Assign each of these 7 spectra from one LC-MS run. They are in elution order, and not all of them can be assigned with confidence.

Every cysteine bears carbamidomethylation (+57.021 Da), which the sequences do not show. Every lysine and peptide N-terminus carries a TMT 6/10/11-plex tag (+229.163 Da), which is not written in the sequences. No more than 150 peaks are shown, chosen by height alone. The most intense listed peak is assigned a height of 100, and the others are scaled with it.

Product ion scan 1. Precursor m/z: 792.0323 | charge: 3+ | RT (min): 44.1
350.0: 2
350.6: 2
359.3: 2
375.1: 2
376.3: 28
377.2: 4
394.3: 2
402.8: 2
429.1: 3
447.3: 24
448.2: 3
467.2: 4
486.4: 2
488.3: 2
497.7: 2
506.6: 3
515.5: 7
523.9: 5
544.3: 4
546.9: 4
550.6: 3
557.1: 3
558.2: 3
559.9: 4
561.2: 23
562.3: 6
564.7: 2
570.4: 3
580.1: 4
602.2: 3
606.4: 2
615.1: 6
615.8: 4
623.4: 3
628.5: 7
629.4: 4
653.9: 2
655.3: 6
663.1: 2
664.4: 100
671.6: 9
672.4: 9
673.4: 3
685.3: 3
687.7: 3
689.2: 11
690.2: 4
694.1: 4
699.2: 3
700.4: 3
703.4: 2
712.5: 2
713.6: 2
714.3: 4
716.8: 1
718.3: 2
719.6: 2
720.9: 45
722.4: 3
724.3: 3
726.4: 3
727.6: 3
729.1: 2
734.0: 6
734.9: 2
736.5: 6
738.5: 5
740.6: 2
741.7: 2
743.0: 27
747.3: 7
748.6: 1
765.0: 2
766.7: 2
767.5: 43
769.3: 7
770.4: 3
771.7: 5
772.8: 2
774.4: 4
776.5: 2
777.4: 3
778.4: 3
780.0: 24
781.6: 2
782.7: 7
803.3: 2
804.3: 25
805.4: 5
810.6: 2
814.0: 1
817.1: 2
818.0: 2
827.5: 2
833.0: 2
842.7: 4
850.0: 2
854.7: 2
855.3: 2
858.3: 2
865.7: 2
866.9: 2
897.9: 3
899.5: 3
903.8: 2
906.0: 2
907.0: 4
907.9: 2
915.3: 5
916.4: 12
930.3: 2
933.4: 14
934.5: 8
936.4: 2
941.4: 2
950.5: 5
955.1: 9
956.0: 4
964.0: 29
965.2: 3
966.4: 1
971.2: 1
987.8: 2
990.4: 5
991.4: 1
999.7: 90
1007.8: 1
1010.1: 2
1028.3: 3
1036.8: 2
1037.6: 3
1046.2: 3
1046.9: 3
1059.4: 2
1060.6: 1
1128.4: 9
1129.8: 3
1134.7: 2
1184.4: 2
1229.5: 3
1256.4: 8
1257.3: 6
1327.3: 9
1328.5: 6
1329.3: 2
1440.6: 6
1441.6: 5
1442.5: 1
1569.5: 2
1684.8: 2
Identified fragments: y_1 (376.3); y_2 (447.3); y_3 (561.2); y_4 (689.2); y_5 (804.3); y_6 (933.4); y_9^2+ (623.4); y_10^2+ (687.7); b_3 (602.2); b_4 (769.3); b_7 (1128.4); b_8 (1256.4); b_9 (1327.3); b_9^2+ (664.4); b_10 (1440.6); b_10^2+ (720.9); b_11 (1569.5); b_14^2+ (964.0); b_15^2+ (999.7); y_6-17 (916.4); b_9-98 (1229.5); b_10-98^2+ (671.6); b_14-18^2+ (955.1); y_1 13C (377.2); y_2 13C (448.2); y_3 13C (562.3); y_4 13C (690.2); b_4 13C (770.4); y_5 13C (805.4); y_6 13C (934.5); b_8 13C (1257.3); b_9 13C (1328.5); b_10 13C (1441.6)
Possible identities:
1. EENS(+79.97)TEEQALEDQNAK as its M+1 isotope (prob. 90%)
2. EENST(+79.97)EEQALEDQNAK as its M+1 isotope (prob. 10%)
Formula: C88[13C]8H156N23[15N]2O42P
Matched intensity: 55%
Order not fixed by the main ion series: E1-N3, T5-E6

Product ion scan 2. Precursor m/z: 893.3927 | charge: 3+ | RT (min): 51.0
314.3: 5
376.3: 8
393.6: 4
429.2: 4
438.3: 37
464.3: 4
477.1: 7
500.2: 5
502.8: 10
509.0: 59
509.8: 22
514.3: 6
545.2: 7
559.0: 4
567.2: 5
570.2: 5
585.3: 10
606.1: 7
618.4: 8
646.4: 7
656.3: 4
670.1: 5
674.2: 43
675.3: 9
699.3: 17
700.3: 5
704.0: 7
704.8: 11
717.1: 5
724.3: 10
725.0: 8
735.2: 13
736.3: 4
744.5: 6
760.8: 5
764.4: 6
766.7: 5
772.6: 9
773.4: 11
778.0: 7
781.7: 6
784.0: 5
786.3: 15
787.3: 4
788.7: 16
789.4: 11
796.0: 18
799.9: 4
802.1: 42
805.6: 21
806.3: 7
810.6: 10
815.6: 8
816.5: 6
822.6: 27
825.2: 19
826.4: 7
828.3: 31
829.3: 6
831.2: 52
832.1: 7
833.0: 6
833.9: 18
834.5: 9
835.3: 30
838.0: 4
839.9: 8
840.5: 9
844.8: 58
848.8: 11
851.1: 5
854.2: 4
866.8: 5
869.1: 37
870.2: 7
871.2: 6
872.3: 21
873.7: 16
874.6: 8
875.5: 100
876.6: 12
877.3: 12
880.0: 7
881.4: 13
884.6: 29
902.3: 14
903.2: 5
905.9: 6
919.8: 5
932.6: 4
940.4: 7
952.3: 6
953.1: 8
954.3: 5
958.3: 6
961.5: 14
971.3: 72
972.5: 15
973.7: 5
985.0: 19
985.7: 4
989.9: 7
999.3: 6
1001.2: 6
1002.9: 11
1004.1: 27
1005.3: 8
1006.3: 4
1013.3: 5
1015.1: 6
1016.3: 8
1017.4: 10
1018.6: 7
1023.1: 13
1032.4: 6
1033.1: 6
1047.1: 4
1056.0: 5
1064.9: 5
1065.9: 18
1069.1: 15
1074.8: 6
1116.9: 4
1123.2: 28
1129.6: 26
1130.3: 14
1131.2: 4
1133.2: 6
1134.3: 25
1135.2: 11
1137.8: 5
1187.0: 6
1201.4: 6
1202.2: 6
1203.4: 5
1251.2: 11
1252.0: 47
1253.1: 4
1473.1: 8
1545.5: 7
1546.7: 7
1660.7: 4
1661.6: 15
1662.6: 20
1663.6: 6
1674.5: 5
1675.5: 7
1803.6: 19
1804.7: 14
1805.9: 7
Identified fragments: y_6 (875.5); y_6^2+ (438.3); y_7^2+ (502.8); y_11^2+ (772.6); y_15^2+ (1002.9); b_3 (545.2); b_4 (674.2); b_6 (872.3); b_7 (971.3); b_8 (1134.3); b_11 (1545.5); b_11^2+ (773.4); b_12 (1674.5); b_13 (1803.6); b_15^2+ (1129.6); b_16^2+ (1187.0); b_17^2+ (1252.0); y_12-98^2+ (805.6); b_4-18 (656.3); b_12-98^2+ (788.7); b_11-98^2+ or y_11-98^2+ (724.3); b_13^2+ or b_14-98^2+ (902.3); b_4 13C (675.3); y_6 13C (876.6); b_7 13C (972.5); b_8 13C (1135.2); b_13 13C (1804.7)
Possible identities:
1. EGEEPTVYS(+79.97)DEEEPKDESA (prob. 95%)
Formula: C104[13C]8H171N22[15N]2O49P
Matched intensity: 31%
Order not fixed by the main ion series: E1-E3, P5-T6, S9-E11, P14-K15, S18-A19

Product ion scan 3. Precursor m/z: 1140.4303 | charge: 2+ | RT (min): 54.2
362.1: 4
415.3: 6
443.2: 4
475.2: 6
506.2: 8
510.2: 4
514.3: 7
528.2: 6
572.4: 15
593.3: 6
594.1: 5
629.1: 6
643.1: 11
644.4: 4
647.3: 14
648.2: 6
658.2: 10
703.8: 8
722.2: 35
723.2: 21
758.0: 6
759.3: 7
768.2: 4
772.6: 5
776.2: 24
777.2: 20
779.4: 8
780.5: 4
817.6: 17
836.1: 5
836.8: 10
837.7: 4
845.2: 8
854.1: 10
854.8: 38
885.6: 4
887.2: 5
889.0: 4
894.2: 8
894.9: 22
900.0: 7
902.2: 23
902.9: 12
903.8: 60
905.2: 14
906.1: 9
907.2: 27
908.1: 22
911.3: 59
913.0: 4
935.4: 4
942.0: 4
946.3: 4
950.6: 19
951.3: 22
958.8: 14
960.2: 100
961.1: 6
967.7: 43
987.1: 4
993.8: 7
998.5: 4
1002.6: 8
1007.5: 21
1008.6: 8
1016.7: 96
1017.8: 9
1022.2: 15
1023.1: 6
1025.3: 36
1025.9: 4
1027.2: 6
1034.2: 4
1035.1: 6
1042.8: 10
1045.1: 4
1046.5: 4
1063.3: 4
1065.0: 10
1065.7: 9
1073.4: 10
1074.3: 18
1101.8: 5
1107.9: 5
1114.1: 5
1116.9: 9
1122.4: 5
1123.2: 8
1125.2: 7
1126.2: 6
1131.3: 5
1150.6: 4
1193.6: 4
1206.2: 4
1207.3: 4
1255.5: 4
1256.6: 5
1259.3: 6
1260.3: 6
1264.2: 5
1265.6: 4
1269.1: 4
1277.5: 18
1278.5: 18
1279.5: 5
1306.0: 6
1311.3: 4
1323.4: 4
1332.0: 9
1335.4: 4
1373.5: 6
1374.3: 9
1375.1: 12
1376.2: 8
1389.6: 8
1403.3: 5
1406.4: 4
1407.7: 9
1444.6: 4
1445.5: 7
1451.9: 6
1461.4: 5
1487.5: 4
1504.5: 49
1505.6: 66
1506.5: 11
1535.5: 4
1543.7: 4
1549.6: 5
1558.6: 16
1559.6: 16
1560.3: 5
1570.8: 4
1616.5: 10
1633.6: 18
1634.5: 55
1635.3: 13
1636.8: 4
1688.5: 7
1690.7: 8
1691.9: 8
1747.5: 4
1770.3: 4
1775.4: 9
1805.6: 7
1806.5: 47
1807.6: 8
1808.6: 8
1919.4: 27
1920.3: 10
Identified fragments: y_3 (362.1); y_4 (475.2); y_6 (647.3); y_7 (776.2); y_8 (905.2); y_15 (1558.6); b_2 (506.2); b_3 (593.3); b_4 (722.2); b_5 (779.4); b_7 (907.2); b_8 (1022.2); b_11 (1375.1); b_12 (1504.5); b_13 (1633.6); y_6-18 (629.1); y_8-18 (887.2); b_11-98 (1277.5); b_12-98 (1406.4); b_13-98 (1535.5); y_6 13C (648.2); b_4 13C (723.2); b_5 13C (780.5); y_8 13C (906.1); b_8 13C (1023.1); b_11-98 13C (1278.5); b_11 13C (1376.2); y_15 13C (1559.6)
Possible identities:
1. M(+15.99)ESEGGADDS(+79.97)AEEGDLLDD (prob. 99%)
Formula: C83[13C]4H136N20[15N]O46PS
Matched intensity: 21%
Order not fixed by the main ion series: M1-E2, G6-A7, D9-A11, G14-D15, L17-D19

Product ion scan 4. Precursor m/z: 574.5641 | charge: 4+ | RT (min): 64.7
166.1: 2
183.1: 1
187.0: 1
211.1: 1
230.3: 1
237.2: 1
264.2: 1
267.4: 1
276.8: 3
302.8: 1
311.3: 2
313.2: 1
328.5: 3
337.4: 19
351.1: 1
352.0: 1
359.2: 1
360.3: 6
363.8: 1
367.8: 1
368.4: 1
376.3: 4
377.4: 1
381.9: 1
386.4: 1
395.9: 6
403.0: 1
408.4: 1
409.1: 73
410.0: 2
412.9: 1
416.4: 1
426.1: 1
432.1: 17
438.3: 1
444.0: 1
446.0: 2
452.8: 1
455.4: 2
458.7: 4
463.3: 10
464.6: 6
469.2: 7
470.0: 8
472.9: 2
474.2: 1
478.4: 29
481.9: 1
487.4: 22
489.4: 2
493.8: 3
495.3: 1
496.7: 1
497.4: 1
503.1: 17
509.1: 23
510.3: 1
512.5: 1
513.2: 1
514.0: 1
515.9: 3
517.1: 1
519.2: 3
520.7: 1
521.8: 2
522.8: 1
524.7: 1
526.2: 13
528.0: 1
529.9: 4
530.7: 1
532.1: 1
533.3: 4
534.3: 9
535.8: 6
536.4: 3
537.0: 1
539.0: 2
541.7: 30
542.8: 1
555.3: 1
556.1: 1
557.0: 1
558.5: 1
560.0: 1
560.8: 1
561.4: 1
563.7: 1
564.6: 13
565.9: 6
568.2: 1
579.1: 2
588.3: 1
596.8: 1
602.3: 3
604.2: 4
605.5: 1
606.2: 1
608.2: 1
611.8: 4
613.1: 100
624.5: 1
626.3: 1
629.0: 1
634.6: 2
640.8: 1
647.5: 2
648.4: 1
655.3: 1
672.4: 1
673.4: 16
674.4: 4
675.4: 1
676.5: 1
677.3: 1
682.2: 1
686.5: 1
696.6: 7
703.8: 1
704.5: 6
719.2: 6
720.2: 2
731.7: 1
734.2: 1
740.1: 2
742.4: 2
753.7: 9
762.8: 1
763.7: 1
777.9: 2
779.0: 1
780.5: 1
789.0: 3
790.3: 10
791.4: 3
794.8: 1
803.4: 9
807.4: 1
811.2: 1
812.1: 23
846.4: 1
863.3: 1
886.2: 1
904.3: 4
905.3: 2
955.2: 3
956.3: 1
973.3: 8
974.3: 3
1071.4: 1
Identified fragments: y_1 (376.3); y_2 (463.3); y_4 (673.4); y_4^2+ (337.4); y_7^2+ (613.1); y_7^3+ (409.1); y_8^2+ (696.6); y_9^2+ (753.7); y_10^2+ (789.0); y_10^3+ (526.2); b_3 (533.3); b_4 (604.2); b_5 (719.2); b_6 (790.3); b_7 (904.3); b_11^2+ (812.1); y_8-98^3+ (432.1); y_9-98^2+ (704.5); y_10-98^2+ (740.1); b_8-98 (973.3); b_8-98^2+ (487.4); b_9-98^2+ (535.8); y_6^2+ or y_11^3+ (564.6); y_1 13C (377.4); y_4 13C (674.4); b_5 13C (720.2); b_6 13C (791.4); b_7 13C (905.3); b_8-98 13C (974.3)
Possible identities:
1. VGM(+15.99)ADANS(+79.97)PPKPLSK (prob. 99%)
Formula: C89[13C]12H171N21[15N]3O31PS
Matched intensity: 58%
Order not fixed by the main ion series: V1-M3, P9-K11, P12-L13

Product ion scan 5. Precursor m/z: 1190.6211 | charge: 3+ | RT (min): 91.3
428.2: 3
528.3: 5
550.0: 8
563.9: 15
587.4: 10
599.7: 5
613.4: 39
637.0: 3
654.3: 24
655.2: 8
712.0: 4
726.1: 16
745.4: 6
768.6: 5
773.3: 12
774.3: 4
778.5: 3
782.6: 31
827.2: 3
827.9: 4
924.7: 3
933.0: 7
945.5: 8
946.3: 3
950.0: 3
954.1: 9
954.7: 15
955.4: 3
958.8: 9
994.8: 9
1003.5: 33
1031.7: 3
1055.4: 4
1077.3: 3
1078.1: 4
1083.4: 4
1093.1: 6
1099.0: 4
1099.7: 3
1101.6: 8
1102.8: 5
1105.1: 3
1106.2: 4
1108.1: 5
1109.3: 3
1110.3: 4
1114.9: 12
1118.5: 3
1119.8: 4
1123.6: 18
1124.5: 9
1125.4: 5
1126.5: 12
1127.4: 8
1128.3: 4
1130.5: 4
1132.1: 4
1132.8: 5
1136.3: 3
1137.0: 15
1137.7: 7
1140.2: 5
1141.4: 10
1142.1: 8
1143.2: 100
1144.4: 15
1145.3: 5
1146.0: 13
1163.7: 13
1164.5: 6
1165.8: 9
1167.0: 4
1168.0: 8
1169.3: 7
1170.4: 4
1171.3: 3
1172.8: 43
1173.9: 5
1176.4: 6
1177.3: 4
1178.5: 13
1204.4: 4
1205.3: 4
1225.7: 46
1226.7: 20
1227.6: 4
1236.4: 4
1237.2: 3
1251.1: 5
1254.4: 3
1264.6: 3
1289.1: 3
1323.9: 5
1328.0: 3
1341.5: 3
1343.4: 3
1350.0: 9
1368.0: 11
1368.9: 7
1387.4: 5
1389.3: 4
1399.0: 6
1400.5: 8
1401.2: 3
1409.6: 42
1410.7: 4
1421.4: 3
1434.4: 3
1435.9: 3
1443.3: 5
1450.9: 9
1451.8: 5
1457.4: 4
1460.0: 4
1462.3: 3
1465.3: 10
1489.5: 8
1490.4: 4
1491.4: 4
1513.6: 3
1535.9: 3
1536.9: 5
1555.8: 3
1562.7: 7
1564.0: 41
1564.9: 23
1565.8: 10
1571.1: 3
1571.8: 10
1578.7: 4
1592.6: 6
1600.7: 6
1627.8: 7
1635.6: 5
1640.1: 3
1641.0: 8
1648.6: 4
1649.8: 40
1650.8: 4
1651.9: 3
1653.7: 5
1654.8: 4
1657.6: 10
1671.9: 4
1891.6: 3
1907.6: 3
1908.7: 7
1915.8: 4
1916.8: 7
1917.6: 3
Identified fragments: y_3 (428.2); y_5 (654.3); y_14 (1653.7); y_17 (1908.7); y_18^2+ (1003.5); y_21^2+ (1172.8); y_25^2+ (1350.0); b_1 (587.4); b_2 (773.3); b_6 (1126.5); b_6^2+ (563.9); b_7 (1225.7); b_7^2+ (613.4); b_9 (1450.9); b_9^2+ (726.1); b_10 (1564.0); b_14^2+ (958.8); b_18^2+ (1137.0); b_22^2+ (1368.0); b_25^2+ (1571.8); b_26^2+ (1649.8); y_20-18^2+ (1114.9); y_21-98^2+ (1123.6); y_21-18^2+ (1163.7); b_23-98^2+ (1409.6); a_2 (745.4); y_17^2+ or y_18-98^2+ (954.7); y_5 13C (655.2); b_2 13C (774.3); b_6 13C (1127.4); b_7 13C (1226.7); b_9 13C (1451.8); b_10 13C (1564.9); y_14 13C (1654.8)
Possible identities:
1. KWPQGAVPQLPPSAPATSEMTTT(+79.97)PERPR as its M+1 isotope (prob. 55%)
2. KWPQGAVPQLPPSAPATS(+79.97)EMTTTPERPR as its M+1 isotope (prob. 15%)
3. KWPQGAVPQ(+0.98)LPPSAPATSEMTTT(+79.97)PERPR (prob. 10%)
4. KWPQGAVPQLPPSAPATSEMT(+79.97)TTPERPR as its M+1 isotope (prob. 5%)

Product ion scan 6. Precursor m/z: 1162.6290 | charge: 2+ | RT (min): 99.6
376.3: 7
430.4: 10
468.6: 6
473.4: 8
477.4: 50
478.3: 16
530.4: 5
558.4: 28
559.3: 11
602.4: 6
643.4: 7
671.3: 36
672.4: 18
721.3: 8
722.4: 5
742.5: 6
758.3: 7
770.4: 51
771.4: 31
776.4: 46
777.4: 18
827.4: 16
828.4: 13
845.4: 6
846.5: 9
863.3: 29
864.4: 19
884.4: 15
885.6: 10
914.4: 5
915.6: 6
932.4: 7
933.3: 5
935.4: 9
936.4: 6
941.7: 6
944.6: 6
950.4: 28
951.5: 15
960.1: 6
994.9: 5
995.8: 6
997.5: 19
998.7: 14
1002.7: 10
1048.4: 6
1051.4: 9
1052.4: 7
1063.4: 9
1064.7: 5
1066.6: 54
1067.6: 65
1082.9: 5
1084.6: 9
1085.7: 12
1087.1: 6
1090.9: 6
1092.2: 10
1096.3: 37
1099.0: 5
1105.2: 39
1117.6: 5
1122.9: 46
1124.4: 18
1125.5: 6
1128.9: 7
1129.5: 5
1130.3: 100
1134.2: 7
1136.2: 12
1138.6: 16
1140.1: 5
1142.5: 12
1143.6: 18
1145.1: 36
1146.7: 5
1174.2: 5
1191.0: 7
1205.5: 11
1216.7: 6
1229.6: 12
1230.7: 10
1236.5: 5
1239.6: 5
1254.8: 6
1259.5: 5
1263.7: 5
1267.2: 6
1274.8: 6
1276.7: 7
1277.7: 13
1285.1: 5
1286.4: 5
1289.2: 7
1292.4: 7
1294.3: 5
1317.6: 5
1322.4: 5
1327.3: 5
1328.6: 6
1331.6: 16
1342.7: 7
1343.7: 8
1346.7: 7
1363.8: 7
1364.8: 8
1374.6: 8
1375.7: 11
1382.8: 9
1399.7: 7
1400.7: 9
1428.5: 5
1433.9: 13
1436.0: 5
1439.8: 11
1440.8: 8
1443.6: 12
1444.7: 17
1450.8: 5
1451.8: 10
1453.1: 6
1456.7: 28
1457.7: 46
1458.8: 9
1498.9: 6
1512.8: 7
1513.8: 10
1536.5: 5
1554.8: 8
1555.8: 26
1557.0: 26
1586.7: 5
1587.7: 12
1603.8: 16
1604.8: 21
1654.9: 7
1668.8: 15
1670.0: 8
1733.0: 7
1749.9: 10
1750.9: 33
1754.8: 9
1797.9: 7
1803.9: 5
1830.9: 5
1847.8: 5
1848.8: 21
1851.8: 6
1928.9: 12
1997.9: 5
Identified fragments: y_1 (376.3); y_2 (477.4); y_5 (776.4); y_6 (863.3); y_7 (950.4); y_8 (1063.4); y_11^2+ (721.3); y_13 (1554.8); b_2 (430.4); b_3 (558.4); b_4 (671.3); b_5 (770.4); b_7 (884.4); b_8 (997.5); b_11 (1374.6); b_15 (1733.0); b_16 (1847.8); y_5-18 (758.3); y_6-18 (845.4); y_7-18 (932.4); y_9-17 (1143.6); y_10-98 (1229.6); y_11-98 (1342.7); y_12-98 (1399.7); y_13-98 (1456.7); y_14-98 (1555.8); y_15-98 (1668.8); b_9-98 (1066.6); b_11-98 (1276.7); b_12-98 (1363.8); b_12-18 (1443.6); b_12-17 (1444.7); b_13-98 (1450.8); b_16-98 (1749.9); b_16-17 (1830.9); a_3 (530.4); a_4 (643.4); a_5 (742.5); a_11 (1346.7); b_6 or y_14^2+ (827.4); y_2 13C (478.3); b_3 13C (559.3); b_4 13C (672.4); b_5 13C (771.4); y_5 13C (777.4); y_6 13C (864.4); b_7 13C (885.6); y_7 13C (951.5); b_8 13C (998.7); y_10-98 13C (1230.7)
Possible identities:
1. TVQLVGGLS(+79.97)PLSSPSDTK (prob. 95%)
Formula: C93[13C]8H173N22[15N]2O35P
Matched intensity: 42%
Order not fixed by the main ion series: T1-V2, S9-P10, P14-S15

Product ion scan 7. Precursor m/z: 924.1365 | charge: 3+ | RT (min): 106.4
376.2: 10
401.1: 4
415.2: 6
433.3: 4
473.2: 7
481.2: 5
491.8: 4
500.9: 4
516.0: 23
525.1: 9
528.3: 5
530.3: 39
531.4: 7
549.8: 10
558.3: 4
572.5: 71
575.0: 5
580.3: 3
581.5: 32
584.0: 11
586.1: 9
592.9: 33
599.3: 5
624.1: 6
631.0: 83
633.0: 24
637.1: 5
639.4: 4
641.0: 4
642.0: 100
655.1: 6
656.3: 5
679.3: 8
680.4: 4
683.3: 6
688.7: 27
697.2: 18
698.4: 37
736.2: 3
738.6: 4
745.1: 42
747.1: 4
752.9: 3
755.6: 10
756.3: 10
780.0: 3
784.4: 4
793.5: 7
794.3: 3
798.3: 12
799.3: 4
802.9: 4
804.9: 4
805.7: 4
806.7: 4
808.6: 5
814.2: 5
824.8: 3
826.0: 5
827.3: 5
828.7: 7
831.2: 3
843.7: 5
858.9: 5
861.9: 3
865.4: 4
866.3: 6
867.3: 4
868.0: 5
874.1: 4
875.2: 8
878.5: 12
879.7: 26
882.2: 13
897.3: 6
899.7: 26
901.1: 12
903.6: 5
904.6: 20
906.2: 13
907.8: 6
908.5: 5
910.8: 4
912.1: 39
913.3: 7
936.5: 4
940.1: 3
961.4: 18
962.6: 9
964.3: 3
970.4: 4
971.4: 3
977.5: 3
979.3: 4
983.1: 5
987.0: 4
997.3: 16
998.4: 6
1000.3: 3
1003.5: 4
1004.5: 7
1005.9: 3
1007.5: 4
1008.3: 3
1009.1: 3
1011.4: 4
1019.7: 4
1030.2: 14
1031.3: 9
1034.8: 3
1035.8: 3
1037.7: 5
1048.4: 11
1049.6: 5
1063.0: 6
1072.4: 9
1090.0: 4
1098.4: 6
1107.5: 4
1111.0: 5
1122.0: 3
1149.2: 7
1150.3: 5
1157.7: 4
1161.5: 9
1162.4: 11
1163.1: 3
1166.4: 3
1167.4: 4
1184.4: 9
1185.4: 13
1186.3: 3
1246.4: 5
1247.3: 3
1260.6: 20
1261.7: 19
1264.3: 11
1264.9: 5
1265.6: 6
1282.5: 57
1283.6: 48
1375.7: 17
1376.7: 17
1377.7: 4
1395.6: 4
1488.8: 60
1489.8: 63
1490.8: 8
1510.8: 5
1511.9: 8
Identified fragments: y_1 (376.2); y_2 (433.3); y_3 (530.3); y_4 (697.2); y_6 (882.2); y_7 (997.3); y_8 (1098.4); y_8^2+ (549.8); y_9 (1185.4); y_10 (1282.5); y_10^2+ (642.0); y_11 (1395.6); y_11^2+ (698.4); b_3 (473.2); b_5 (683.3); b_6 (798.3); b_7 (961.4); b_8 (1048.4); b_9^2+ (581.5); b_10 (1260.6); b_10^2+ (631.0); b_11 (1375.7); b_12 (1488.8); b_12^2+ (745.1); y_4-98 (599.3); y_10-98^2+ (592.9); b_15-18^2+ (878.5); y_4-18 or b_11-18^2+ (679.3); y_12^2+ or y_13-98^2+ (756.3); y_3 13C (531.4); b_6 13C (799.3); b_7 13C (962.6); y_7 13C (998.4); b_8 13C (1049.6); y_9 13C (1186.3); b_10 13C (1261.7); y_10 13C (1283.6); b_11 13C (1376.7); b_12 13C (1489.8)
Possible identities:
1. VGSPLDYSLVDLPSTN(+0.98)GQS(+79.97)PGK (prob. 85%)
Formula: C113[13C]8H195N26[15N]2O43P
Matched intensity: 53%
Order not fixed by the main ion series: V1-S3, P4-L5, G17-Q18

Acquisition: Sample from Homo sapiens. The study examines how short (3 h) amino acid withdrawal remodels the phosphoproteome of cytosolic and nuclear fractions of HEK293T cells. Fractionated samples from fed and starved cells were combined by TMT labelling, enriched for phosphopeptides and split into high-pH fractions. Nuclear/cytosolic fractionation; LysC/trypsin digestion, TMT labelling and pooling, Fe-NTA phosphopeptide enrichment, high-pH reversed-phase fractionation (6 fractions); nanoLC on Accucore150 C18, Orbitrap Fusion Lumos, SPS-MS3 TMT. Conditions of this sample: strain: HEK293T; material: cells; extract: phosphopeptide enrichment (Fe-NTA); fraction: 1. Digestion was done with trypsin. Setup: Orbitrap Fusion Lumos, CID. Fragment m/z values are accurate only to about 0.5.